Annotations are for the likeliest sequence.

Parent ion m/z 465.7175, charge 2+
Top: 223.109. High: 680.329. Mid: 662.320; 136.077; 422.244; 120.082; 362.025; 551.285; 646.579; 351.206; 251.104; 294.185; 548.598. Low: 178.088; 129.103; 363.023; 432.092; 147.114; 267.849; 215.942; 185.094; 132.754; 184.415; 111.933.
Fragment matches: 223.109 a2; 680.329 y6; 662.320 y6-H2O; 136.077 Y immonium; 422.244 y4; 120.082 F immonium; 551.285 y5; 351.206 y3; 251.104 b2; 294.185 y2; 129.103 y1-H2O; 147.114 y1
Hits: {"SYEEAGFK": 0.99}
Monoisotopic mass: 929.4131 Da; Precursor mass error: +7.9 ppm; Share of listed intensity explained: 81%; Source protein: Tigger transposable element-derived protein 4 (TIGD4, Q8IY51); Protein positions: 374-381; Protein's organism: Homo sapiens; Precursor neutral mass: 929.420 Da; Order not shown by the fragments: S1-Y2

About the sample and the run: The biological material was derived from Homo sapiens. Proteins were cut into peptides with trypsin. How were the ions fragmented? By HCD.